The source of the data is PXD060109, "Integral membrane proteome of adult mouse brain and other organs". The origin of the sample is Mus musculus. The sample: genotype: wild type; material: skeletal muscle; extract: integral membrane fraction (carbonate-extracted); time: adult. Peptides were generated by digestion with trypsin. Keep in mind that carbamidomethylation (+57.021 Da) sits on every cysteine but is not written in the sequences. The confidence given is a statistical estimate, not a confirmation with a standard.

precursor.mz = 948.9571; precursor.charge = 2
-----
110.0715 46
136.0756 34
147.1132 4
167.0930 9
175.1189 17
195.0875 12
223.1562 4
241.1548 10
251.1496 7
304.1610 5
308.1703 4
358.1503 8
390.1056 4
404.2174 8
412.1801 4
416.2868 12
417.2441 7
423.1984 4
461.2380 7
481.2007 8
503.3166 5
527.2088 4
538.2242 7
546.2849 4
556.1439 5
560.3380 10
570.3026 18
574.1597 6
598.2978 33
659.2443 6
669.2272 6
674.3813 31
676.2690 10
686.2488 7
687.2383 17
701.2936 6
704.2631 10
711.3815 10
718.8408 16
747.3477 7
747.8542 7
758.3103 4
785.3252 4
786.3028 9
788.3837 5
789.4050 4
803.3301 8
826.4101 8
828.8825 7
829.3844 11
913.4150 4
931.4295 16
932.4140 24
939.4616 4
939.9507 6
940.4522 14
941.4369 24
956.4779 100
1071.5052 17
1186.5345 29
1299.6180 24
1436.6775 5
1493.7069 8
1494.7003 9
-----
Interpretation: [+27.9949]-IVYGHLDDPANQEIER, probability 0.85
Modifications: formylation on the N-terminus; Chemical formula: C82H125N23O29; Monoisotopic mass: 1895.9014 Da; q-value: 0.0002; Organism: Mus musculus; Order not shown by the fragments: I1-V2, P9-A10, N11-Q12
Fragment assignments: y1 at 175.1189 | y2 at 304.1610 | y3 at 417.2441 | y4 at 546.2849 | y6 at 788.3837 | y8 at 956.4779 | y9 at 1071.5052 | y10 at 1186.5345 | y11 at 1299.6180 | y12 at 1436.6775 | y12++ at 718.8408 | y13 at 1493.7069 | y13++ at 747.3477 | y14++ at 828.8825 | b2 at 241.1548 | b3 at 404.2174 | b4 at 461.2380 | b5 at 598.2978 | b6 at 711.3815 | b7 at 826.4101 | b8 at 941.4369 | y8-NH3 at 939.4616 | a5 at 570.3026 | p-H2O++ at 939.9507 | p-NH3++ at 940.4522 | internal GH-CO at 167.0930 | internal GH at 195.0875 | internal HL-CO at 223.1562 | internal HL at 251.1496 | internal GHL at 308.1703 | internal YGH at 358.1503 | internal GHLD at 423.1984 | internal HLDD at 481.2007 | immonium H at 110.0715 | immonium Y at 136.0756 | y13++ isotope at 747.8542 | y14++ isotope at 829.3844 | y13 isotope at 1494.7003